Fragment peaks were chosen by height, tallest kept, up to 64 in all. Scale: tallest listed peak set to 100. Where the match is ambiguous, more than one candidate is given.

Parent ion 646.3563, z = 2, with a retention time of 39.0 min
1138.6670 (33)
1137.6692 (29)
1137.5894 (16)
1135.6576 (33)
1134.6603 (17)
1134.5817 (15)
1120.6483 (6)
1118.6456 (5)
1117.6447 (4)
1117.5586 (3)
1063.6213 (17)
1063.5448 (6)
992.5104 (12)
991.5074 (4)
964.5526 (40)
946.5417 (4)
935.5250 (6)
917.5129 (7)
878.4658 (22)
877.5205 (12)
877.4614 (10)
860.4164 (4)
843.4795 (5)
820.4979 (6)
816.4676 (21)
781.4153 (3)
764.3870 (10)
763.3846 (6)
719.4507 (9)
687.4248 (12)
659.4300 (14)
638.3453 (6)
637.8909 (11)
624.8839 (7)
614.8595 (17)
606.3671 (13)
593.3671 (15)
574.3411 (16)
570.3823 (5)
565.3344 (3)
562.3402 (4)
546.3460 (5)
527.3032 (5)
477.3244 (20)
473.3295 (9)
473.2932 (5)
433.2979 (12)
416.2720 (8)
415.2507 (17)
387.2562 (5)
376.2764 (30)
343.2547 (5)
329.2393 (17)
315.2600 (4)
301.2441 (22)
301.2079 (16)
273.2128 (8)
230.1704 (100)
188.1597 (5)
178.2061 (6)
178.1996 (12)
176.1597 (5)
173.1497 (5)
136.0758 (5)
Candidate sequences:
* (+229.16)-ANPW(+31.99)EGK(+229.16)	40%
Precursor neutral mass: 1290.698 Da
Identified fragments: cleaved tag 230.17; a1 273.21; b1 301.21; y1 376.28; a2 387.26; b2 415.25; y2-NH3 416.27; y2 433.30; y3 562.34; y4-NH3 763.38; y5 877.46; y6 991.51

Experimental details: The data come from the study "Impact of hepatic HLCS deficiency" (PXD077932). Source species: Mus musculus. Sample conditions: run type: fraction series; material: liver; genotype: Hlcs floxed; time: 24 h fasted; tmt mix: eGFP-injected control and iCre-injected Hlcs liver knockout; fraction: 5. Enzyme: trypsin. The fragmentation method was HCD, and the measurements were made on Orbitrap Fusion Lumos.